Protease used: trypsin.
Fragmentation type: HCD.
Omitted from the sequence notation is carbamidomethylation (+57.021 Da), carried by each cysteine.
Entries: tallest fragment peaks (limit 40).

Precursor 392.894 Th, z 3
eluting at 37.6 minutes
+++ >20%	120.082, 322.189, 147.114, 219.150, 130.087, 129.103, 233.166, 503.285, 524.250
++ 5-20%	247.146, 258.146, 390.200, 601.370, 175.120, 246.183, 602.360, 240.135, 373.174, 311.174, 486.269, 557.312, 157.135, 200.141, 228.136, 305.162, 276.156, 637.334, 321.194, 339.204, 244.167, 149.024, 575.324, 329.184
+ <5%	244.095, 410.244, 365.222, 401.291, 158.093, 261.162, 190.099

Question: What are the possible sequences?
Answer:
- EKVFAVLNEK (prob. 0.99)

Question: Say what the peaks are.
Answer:
mz,ion
147.114,y1
276.156,y2
390.200,y3
503.285,y4
602.360,y5
258.146,b2
575.324,b5
129.103,y1-H2O
130.087,y1-NH3
373.174,y3-NH3
240.135,b2-H2O
339.204,b3-H2O
486.269,b4-H2O
557.312,b5-H2O
329.184,b6-NH3^2+
200.141,LN-CO internal
219.150,VF-CO internal
228.136,LN internal
244.095,NE internal
247.146,VF internal
120.082,imm(F)

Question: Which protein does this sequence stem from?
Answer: Thyroid receptor-interacting protein 11 (TRIP11, Q15643), residues 1099 to 1108.

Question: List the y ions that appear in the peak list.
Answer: y1, y2, y3, y4 and y5.

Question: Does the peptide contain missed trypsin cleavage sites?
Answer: 1 in total, after K2.